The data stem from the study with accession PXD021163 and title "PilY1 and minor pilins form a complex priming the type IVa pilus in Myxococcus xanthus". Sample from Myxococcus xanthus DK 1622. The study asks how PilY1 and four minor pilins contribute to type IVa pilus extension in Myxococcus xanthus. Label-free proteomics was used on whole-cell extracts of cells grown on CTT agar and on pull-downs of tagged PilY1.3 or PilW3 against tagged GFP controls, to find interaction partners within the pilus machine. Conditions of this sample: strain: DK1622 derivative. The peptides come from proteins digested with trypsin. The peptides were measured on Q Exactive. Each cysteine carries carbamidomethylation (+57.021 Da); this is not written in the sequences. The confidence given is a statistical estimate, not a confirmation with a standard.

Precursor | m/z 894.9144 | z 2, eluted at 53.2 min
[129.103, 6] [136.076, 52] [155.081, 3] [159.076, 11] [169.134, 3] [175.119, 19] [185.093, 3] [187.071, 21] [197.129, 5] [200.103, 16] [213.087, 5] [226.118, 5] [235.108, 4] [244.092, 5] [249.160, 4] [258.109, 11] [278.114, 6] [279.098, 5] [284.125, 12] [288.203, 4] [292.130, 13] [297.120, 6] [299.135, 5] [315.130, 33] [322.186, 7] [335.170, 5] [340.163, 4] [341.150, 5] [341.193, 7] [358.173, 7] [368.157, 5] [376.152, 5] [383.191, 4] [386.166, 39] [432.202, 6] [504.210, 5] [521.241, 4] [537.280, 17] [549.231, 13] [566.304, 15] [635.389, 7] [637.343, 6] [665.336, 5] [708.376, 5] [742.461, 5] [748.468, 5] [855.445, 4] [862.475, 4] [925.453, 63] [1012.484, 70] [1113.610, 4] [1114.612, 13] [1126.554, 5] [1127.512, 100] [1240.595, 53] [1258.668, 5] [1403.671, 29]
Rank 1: DAAGAYLN[+0.9840]SPYQSQFR
Match probability: 99%
Modified residues: deamidation on N8; Molecular formula: C79H113N21O27; Share of listed intensity explained: 76%; Cleavages seen: 12 of 15; Protein: Uncharacterized protein (MXAN_4024, Q1D570); Observed mass: 1787.814 Da
Labelled peaks:
- imm(Y), 136.076
- a2, 159.076
- y1, 175.119
- int SP, 185.093
- b2, 187.071
- int AAG, 200.103
- int AY, 235.108
- b3, 258.109
- int YQ, 292.130
- b4-H2O, 297.120
- b4, 315.130
- y2, 322.186
- a5, 358.173
- b5-H2O, 368.157
- b5, 386.166
- y4, 537.280
- b6, 549.231
- y5, 665.336
- y7, 925.453
- y8, 1012.484
- y9, 1127.512
- y10, 1240.595
- y11, 1403.671